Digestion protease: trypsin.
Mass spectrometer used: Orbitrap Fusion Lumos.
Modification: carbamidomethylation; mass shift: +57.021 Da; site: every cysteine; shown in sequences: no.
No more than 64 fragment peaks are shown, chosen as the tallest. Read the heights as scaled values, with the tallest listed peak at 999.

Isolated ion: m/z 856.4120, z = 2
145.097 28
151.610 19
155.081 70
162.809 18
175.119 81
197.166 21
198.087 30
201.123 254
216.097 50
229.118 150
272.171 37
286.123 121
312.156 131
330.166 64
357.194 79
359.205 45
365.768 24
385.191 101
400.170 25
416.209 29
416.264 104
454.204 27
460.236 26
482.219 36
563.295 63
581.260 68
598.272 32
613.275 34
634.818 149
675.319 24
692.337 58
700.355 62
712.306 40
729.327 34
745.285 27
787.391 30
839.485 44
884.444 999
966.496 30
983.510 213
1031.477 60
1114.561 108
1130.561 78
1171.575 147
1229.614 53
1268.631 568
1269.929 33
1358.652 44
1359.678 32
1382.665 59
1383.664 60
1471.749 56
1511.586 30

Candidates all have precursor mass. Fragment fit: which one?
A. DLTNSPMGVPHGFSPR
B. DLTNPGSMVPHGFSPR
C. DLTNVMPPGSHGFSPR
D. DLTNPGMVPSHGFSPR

D; DLTNPGMVPSHGFSPR.

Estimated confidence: 99%
Peaks accounted for: int(PG) = 155.08, y1 = 175.12, int(TN-H2O) = 198.09, a2 = 201.12, int(TN) = 216.10, b2 = 229.12, y2 = 272.17, int(PGM) = 286.12, b3-H2O = 312.16, b3 = 330.17, y3 = 359.21, int(PGMV) = 385.19, y5 = 563.30, b6-NH3 = 581.26, int(PSHGFS) = 613.28, y12^2+ = 634.82, y6 = 700.36, b7-NH3 = 712.31, b7 = 729.33, y7 = 787.39, y8 = 884.44, y9-NH3 = 966.50, y9 = 983.51, y10 = 1114.56, y11 = 1171.58, y12 = 1268.63, y13 = 1382.67, y13 13C = 1383.66